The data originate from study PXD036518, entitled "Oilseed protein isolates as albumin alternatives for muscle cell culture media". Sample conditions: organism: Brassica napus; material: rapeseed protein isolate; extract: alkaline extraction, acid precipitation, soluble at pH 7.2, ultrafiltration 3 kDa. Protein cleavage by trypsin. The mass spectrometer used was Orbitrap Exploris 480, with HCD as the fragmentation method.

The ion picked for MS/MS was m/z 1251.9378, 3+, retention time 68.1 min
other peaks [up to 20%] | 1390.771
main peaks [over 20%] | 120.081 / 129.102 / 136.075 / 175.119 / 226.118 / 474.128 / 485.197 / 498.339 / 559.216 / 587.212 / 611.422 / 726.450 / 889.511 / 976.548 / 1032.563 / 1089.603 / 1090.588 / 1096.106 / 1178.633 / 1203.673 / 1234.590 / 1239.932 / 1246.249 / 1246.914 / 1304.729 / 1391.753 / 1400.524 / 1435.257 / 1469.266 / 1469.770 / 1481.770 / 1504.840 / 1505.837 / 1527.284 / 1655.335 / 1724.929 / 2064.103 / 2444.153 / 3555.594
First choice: C(pyrocam)TDNLDDPSNADVYKPQLGYISTLNSYDLPILR
Assignment confidence: 70%
Not ruled out: none of these [30%]
Peaks accounted for:
175.119  y1
498.339  y4
611.422  y5
726.450  y6
889.511  y7
976.548  y8
1090.588  y9
1203.673  y10
1304.729  y11
1391.753  y12
1504.840  y13
1724.929  y15
1096.106  y19^2
1469.266  y26^2
474.128  b4
587.212  b5
1400.524  b13
559.216  a5
1246.249  precursor-NH3^3
226.118  internal PQ
485.197  internal PSNAD
136.075  Y immonium
1469.770  y26^2 isotope
1505.837  y13 isotope